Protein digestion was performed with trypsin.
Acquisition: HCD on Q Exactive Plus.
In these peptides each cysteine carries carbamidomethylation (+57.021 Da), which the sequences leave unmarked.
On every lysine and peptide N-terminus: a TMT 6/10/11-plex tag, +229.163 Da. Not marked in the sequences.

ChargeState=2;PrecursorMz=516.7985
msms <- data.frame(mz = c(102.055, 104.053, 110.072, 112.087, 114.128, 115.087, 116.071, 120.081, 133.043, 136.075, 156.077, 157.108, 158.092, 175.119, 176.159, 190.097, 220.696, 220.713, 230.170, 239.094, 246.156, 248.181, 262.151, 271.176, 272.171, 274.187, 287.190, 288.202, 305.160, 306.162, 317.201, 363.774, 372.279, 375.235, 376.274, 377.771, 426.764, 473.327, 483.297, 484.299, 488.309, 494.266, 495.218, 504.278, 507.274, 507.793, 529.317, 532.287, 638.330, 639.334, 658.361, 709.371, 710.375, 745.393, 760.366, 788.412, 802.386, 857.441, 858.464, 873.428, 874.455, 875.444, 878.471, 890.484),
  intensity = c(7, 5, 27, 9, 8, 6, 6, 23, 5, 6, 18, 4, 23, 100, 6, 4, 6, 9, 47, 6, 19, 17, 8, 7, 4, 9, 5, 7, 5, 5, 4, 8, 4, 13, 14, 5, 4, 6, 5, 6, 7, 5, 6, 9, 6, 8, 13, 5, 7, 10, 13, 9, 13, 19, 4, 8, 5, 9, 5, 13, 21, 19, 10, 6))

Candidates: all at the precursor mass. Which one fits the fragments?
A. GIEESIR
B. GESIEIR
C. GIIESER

A: GIEESIR.

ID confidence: fairly confident, 95%
Annotation: 102.055: immonium E, 112.087: immonium R-NH3, 157.108: y1-H2O, 158.092: y1-NH3, 175.119: y1, 230.170: intact tag, 271.176: y2-NH3, 287.190: b1, 288.202: y2, 372.279: a2, 375.235: y3, 504.278: y4, 507.793: parent-H2O++, 529.317: b3, 658.361: b4, 745.393: b5